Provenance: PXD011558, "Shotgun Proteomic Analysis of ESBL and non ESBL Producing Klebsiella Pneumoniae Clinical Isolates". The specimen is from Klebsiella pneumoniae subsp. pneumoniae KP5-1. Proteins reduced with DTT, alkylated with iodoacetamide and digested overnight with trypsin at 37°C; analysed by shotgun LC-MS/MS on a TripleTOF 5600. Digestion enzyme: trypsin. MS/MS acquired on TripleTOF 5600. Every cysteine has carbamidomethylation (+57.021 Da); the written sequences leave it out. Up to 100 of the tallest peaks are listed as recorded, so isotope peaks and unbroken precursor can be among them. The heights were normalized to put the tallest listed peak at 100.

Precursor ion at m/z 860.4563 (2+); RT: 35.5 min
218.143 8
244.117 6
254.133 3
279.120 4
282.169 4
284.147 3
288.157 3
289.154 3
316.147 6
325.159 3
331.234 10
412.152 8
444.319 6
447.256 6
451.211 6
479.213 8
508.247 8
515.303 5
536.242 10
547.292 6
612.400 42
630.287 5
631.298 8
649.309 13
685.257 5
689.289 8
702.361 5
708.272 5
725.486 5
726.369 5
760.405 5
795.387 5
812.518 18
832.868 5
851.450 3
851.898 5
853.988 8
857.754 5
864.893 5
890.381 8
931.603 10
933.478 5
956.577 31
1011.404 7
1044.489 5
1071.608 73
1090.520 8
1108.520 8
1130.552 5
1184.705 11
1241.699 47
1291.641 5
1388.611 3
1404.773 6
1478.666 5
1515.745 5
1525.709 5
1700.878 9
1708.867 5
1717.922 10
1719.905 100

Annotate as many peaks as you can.
218.143: y_2 +AK
331.234: y_3 +L
444.319: y_4 +L
612.400: y_6 +PA
725.486: y_7 +I
812.518: y_8 +S
956.577: y_10 +GS
1071.608: y_11 +D
1184.705: y_12 +L
1241.699: y_13 +G
1404.773: y_14 +Y
760.405: y_15²⁺ +D
316.147: b_3 +LSD
479.213: b_4 +Y
536.242: b_5 +G
649.309: b_6 +L
1108.520: b_11
795.387: y_16-NH3²⁺
631.298: b_6-H2O
890.381: b_9-H2O
1090.520: b_11-H2O
288.157: a_3
508.247: a_5
851.450: p-H2O²⁺
1719.905: p

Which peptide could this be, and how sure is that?
1. LSDYGLDGSSIPALLAK (prob. 99%)

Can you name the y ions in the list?
y2, y3, y4, y6, y7, y8, y10, y11, y12, y13, y14 and y15.

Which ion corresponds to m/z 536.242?
The peak at m/z 536.242 is the ion b_5, which here means the first 5 residues (LSDYG), charge 1+.

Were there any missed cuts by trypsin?
None were missed.

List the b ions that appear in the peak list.
b3, b4, b5, b6 and b11.